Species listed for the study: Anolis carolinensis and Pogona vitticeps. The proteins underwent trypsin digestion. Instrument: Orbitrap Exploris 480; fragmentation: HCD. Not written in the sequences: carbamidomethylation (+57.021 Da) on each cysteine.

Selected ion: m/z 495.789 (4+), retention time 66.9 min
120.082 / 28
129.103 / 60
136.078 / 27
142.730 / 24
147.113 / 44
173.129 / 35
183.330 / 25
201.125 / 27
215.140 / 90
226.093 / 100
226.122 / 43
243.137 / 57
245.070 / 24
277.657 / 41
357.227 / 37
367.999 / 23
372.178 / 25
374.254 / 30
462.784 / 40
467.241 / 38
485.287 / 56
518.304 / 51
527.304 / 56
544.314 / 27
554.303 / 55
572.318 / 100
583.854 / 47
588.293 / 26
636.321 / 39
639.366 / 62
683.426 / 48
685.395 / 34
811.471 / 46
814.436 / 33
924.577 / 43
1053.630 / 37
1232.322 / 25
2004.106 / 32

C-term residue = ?
Lysine, symbol K.

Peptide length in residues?
17 amino acid residues.

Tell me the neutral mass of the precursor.
First m/z − 1.00728, then × 4: 1979.127 Da.

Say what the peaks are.
y(1) +K at 147.113; y(6) at 683.426; y(7) +Q at 811.471; y(8) +L at 924.577; y(8) 2+ at 462.784; y(9) 2+ +E at 527.304; y(10) 2+ +I at 583.854; b(3) +RSL at 357.227; b(4) +Q at 485.287; b(5) +S at 572.318; b(6) +L at 685.395; b(7) +E at 814.436; y(1)-H2O at 129.103; y(9)-H2O 2+ at 518.304; y(11)-H2O 2+ at 639.366; b(5)-H2O at 554.303; b(5)-H2O 2+ at 277.657; int. SL-CO at 173.129; int. SL at 201.125; int. LE-CO at 215.140; int. LE at 243.137; int. EIE at 372.178

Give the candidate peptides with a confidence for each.
- RSLQSLEIELQSHLAKK	99%